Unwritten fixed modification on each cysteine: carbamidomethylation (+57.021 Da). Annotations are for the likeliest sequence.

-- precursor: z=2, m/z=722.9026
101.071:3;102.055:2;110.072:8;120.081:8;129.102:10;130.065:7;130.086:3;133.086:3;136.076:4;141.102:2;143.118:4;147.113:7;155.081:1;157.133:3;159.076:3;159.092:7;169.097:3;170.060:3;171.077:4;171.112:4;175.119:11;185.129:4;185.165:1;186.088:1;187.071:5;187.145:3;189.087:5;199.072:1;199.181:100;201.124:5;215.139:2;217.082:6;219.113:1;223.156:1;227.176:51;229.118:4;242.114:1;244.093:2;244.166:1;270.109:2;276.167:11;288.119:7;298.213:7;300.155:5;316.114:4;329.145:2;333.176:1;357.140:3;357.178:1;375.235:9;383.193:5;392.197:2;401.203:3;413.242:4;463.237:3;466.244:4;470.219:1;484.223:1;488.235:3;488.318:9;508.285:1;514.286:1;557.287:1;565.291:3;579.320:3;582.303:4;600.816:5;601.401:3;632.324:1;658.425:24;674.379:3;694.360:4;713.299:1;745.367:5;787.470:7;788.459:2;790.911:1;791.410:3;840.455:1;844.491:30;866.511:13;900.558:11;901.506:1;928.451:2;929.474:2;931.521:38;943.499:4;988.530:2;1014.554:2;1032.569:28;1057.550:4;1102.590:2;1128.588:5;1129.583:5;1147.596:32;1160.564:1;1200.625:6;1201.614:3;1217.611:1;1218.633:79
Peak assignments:
ion	m/z
a2	199.18
y12	1218.63
b2	227.18
y9	931.52
y11	1147.60
y8	844.49
y10	1032.57
y6	658.43
y2	276.17
y1	175.12
y3	375.24
y4	488.32
y7	787.47
b3	298.21
internal ADT	288.12
y12-H2O	1200.63
internal DT	217.08
internal AD	187.07
y12-H2O 2+	600.82
y11-H2O	1129.58
internal IAD	300.16
internal VT	201.12
internal TS	189.09
b4	413.24
internal GL	171.11
internal GL-CO	143.12
internal IA	185.13
internal TS-H2O	171.08
internal IA-CO	157.13
y5	601.40
internal AD-CO	159.08
internal IADT	401.20
y12-NH3	1201.61
y11-H2O 2+	565.29
y10-H2O	1014.55
internal ADT-H2O	270.11
internal GEG	244.09
Imm-E	102.06
b5	514.29
internal DT-H2O	199.07
internal GEGL	357.18
Sequence: LIADTSGEGLLVTR
How sure: 0.99
Mass error: -1.8 ppm
Matched intensity: 73%
Cleavages seen: 12 of 13
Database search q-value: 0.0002
Precursor neutral mass: 1443.791 Da

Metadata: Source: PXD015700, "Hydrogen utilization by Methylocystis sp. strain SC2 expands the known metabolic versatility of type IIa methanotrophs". Taxon: Methylocystis hydrogenophila. The digesting enzyme was trypsin. Instrument: Q Exactive.